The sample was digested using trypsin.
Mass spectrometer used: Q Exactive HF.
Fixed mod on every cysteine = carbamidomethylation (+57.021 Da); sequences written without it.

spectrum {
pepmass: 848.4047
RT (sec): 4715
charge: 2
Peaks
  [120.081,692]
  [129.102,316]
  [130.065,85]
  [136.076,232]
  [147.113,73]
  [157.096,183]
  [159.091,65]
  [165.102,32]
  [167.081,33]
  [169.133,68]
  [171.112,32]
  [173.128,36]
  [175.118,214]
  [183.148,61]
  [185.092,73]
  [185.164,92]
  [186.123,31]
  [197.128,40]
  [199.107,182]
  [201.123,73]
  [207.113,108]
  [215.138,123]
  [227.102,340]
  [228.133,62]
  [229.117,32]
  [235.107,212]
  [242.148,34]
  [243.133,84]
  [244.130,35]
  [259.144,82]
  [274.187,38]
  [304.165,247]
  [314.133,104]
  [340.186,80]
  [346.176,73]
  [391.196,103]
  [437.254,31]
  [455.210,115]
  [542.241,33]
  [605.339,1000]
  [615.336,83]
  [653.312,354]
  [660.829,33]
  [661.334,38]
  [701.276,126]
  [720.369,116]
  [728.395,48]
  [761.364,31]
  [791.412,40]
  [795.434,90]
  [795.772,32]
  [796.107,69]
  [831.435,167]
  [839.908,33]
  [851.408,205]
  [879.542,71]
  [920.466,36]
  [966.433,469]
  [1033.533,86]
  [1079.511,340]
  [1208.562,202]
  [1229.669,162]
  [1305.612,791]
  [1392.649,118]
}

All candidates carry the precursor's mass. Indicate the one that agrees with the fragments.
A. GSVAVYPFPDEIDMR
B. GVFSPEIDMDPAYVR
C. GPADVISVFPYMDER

GVFSPEIDMDPAYVR (B). b and y ions with a match: 2 for A, 15 for B and 3 for C.

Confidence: 0.99
Fragment annotation:
- imm F, 120.081
- a2, 129.102
- imm Y, 136.076
- b2, 157.096
- int. SP-H2O, 167.081
- y1, 175.118
- int. SP, 185.092
- int. PE-CO, 199.107
- int. ID-CO, 201.123
- int. FS-CO, 207.113
- int. EI-CO, 215.138
- int. PE, 227.102
- int. ID, 229.117
- int. FS, 235.107
- int. EI, 243.133
- y2, 274.187
- b3, 304.165
- int. SPE, 314.133
- int. PEI, 340.186
- b4, 391.196
- y3, 437.254
- int. PEID, 455.210
- y5, 605.339
- y11 2+, 653.312
- int. PEIDMD, 701.276
- y6, 720.369
- y13-H2O 2+, 761.364
- y7, 851.408
- y8, 966.433
- y9, 1079.511
- y10, 1208.562
- y11, 1305.612
- y12, 1392.649